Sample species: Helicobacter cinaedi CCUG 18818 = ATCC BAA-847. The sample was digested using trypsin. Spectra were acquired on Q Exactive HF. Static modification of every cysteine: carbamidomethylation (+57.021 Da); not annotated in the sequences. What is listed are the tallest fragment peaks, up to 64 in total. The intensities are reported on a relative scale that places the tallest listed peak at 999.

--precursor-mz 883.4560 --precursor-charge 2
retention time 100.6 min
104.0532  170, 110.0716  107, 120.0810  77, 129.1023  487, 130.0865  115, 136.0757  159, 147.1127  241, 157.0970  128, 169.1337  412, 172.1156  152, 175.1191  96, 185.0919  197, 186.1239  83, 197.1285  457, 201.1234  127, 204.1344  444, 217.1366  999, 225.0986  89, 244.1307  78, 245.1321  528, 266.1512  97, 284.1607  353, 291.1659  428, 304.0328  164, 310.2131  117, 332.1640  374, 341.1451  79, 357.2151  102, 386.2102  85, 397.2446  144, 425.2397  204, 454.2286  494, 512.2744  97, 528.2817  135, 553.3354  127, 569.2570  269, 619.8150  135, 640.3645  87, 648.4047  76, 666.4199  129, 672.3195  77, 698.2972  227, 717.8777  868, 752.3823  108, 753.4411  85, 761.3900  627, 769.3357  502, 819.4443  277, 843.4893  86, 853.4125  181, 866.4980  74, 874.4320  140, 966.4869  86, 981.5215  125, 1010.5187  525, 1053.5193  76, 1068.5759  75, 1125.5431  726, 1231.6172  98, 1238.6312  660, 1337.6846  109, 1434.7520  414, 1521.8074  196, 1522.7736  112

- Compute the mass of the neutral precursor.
  Taking the proton mass 1.00728 off the m/z and then multiplying by 2 gives 1764.897 Da.

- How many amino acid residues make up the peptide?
  16 residues in total.

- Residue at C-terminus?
  K, lysine.

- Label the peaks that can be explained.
    147.1127 y_1+ +K
  204.1344 y_2+ +G
  291.1659 y_3+ +S
  454.2286 y_4+ +Y
  569.2570 y_5+ +D
  698.2972 y_6+ +E
  769.3357 y_7+ +A
  1010.5187 y_9+ +KL
  1125.5431 y_10+ +D
  1238.6312 y_11+ +I
  619.8150 y_11++
  1337.6846 y_12+ +V
  1434.7520 y_13+ +P
  717.8777 y_13++
  761.3900 y_14++ +S
  245.1321 b_2+ +ML
  332.1640 b_3+ +S
  528.2817 b_5+ +PV
  129.1023 y_1-H2O+
  130.0865 y_1-NH3+
  186.1239 y_2-H2O+
  752.3823 y_14-H2O++
  217.1366 a_2+
  157.0970 internal SP-CO
  169.1337 internal PV-CO
  185.0919 internal SP
  197.1285 internal PV
  201.1234 internal LS
  244.1307 internal DK
  266.1512 internal SPV-H2O
  284.1607 internal SPV
  310.2131 internal PVI
  357.2151 internal IDK
  397.2446 internal LSPV
  425.2397 internal PVID
  553.3354 internal PVIDK
  666.4199 internal PVIDKL
  104.0532 immonium M
  136.0757 immonium Y

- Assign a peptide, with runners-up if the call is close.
  MLSPVIDKLAEDYSGK, 0.99

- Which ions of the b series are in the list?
  b2, b3 and b5.

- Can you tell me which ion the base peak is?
  The signal at m/z 217.1366 is annotated a_2+: the first 2 residues (ML), charge 1+, minus CO.

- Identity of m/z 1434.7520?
  The peak at m/z 1434.7520 is y_13+: the last 13 residues (PVIDKLAEDYSGK), charge 1+.

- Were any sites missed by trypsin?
  Yes: after K8 (1 in all).